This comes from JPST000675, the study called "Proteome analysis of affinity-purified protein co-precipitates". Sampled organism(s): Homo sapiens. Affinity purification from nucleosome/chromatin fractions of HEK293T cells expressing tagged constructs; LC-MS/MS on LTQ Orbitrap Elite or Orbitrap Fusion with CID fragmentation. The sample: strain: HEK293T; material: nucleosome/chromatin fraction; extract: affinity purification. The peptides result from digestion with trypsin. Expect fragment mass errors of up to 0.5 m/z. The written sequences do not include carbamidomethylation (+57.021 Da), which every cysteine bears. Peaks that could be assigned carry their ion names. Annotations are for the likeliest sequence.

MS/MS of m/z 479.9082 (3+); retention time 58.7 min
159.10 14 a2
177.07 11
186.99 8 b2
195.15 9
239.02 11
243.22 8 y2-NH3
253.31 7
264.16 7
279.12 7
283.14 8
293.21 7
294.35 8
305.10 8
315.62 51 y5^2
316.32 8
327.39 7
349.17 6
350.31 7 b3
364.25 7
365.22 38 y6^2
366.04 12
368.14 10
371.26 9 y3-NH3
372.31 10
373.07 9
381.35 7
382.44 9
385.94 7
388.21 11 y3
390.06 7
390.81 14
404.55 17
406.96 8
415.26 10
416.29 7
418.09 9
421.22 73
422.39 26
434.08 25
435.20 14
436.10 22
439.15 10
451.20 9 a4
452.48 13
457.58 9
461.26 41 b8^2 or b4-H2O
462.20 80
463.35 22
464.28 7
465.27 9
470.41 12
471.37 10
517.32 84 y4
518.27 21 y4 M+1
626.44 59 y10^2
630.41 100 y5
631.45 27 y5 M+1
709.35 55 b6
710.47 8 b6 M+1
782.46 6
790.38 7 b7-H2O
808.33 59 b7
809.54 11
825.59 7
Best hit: SVYEN[Deamidated]DVLEQLK (prob. 90%)
Mods: deamidation on N5
Intensity explained: 51%
Bonds covered: 6 of 11
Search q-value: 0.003
Protein's organism: Homo sapiens
Precursor neutral mass: 1436.703 Da
Order taken from the database: S1-V2, E4-D6, Q10-K12